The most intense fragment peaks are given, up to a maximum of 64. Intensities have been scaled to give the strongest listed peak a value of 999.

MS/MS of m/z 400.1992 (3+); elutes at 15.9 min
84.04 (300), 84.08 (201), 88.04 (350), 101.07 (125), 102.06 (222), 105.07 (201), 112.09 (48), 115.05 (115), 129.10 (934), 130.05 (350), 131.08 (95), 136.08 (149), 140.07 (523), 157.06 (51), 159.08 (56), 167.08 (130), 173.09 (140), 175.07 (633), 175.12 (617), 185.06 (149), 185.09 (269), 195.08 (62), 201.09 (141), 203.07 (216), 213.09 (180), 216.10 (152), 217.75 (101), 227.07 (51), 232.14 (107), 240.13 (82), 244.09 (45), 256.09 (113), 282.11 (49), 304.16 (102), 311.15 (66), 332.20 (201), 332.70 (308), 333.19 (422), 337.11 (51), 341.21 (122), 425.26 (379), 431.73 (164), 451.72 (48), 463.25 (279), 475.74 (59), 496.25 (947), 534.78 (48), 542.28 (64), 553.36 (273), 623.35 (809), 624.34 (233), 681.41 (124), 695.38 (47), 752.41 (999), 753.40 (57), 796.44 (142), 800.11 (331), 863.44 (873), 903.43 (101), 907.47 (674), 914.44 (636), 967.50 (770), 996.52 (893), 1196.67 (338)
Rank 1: DSAEDQKIHR, 99%
Modifications: none
Elemental formula: C48H79N17O19
Precursor mass error: +1.6 ppm
Backbone bonds with an ion: 8 of 9
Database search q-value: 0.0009
Protein match: CUE domain-containing protein 2 (CUEDC2, Q9H467)
Observed mass: 1197.576 Da
Order not shown by the fragments: I8-H9
Fragment annotation:
84.04: Imm-E-H2O
84.08: Imm-K-NH3
88.04: a1
101.07: Imm-Q
102.06: Imm-E
112.09: Imm-R-NH3
175.07: a2
175.12: y1
185.06: b2-H2O
203.07: b2
256.09: b3-H2O
332.70: y5-NH3++
341.21: y5++
425.26: y3
463.25: y7++
542.28: y9++
553.36: y4
681.41: y5
796.44: y6
907.47: y7-H2O
996.52: y8
Another precursor seems to contribute: ETSQGAKYTGR [z=3] - y2 232.14, y3 333.19, y4 496.25, y5 624.34, y6 695.38, y7 752.41, y9 967.50

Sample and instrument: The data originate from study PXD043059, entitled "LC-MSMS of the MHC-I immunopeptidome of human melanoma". The biological material was derived from Homo sapiens. The sample: extract: MHC class I immunoprecipitated peptides. Prep note: protease digestion skipped. The instrument used was orbitrap.